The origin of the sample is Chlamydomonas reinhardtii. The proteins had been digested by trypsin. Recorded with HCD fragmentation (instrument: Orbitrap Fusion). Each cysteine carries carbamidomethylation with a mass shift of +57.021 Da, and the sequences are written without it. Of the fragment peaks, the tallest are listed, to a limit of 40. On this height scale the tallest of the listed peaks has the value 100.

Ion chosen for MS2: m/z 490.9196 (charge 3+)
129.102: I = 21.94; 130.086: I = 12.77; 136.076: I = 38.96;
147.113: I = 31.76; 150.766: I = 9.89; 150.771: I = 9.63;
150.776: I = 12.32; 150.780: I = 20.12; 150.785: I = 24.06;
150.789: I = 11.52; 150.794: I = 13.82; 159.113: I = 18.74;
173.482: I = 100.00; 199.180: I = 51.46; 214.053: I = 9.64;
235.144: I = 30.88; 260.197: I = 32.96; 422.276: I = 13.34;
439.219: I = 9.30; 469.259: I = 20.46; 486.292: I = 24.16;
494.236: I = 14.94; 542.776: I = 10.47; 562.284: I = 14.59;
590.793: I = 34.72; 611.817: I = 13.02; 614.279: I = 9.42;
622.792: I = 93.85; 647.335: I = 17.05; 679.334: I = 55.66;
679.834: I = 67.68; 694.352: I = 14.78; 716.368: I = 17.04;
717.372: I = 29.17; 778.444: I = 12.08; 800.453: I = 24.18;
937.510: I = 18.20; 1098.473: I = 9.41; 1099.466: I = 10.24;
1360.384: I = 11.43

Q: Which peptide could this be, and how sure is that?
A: ILCM[Oxidation]HGGLSPELK 0.99

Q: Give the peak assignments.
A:
129.102: y1-H2O
130.086: y1-NH3
147.113: y1
199.180: a2
260.197: y2
469.259: y9²⁺
486.292: y4
542.776: y10²⁺
590.793: y11-CH4SO²⁺
614.279: y11-NH3²⁺
622.792: y11²⁺
647.335: y12-CH4SO²⁺
679.334: y12²⁺
679.834: y12²⁺ M+1
800.453: y8
937.510: y9

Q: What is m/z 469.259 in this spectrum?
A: You are looking at y9²⁺ at m/z 469.259, which corresponds to the last 9 residues (HGGLSPELK), charge 2+.